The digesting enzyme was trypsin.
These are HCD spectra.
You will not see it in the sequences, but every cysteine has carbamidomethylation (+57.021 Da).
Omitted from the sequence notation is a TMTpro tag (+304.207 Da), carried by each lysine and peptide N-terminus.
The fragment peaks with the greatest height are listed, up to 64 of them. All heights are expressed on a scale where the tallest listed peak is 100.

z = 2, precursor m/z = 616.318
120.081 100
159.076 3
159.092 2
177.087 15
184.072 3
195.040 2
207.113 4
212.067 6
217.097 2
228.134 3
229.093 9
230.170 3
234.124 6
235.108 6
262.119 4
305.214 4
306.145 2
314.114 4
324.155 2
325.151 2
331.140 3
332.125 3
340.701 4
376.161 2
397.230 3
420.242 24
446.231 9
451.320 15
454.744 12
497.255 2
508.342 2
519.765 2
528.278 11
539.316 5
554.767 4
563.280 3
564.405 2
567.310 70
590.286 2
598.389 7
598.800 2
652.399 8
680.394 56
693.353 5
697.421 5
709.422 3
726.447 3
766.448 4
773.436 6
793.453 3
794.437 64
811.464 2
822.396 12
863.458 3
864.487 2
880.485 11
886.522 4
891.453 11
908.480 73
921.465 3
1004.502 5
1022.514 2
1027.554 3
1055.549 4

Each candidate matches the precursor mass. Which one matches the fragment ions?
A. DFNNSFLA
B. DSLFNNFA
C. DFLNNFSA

Final answer: C, DFLNNFSA. The matched b and y ions number 2 for A, 1 for B and 8 for C.

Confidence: 0.98
Peak assignments: F immonium 120.081, b5 908.480, b2 567.310, b4 794.437, b3 680.394, b1 420.242, y2 177.087, b5-NH3 891.453, a5 880.485, int NN 229.093, a3 652.399, int NF-CO 234.124, int FS 235.108, a2 539.316, int FS-CO 207.113, int NF 262.119, b6 1055.549, whole tag 305.214, a6 1027.554, int LN 228.134, y2-H2O 159.076, int FS-H2O 217.097, int NNF 376.161, y3-H2O 306.145, y3 324.155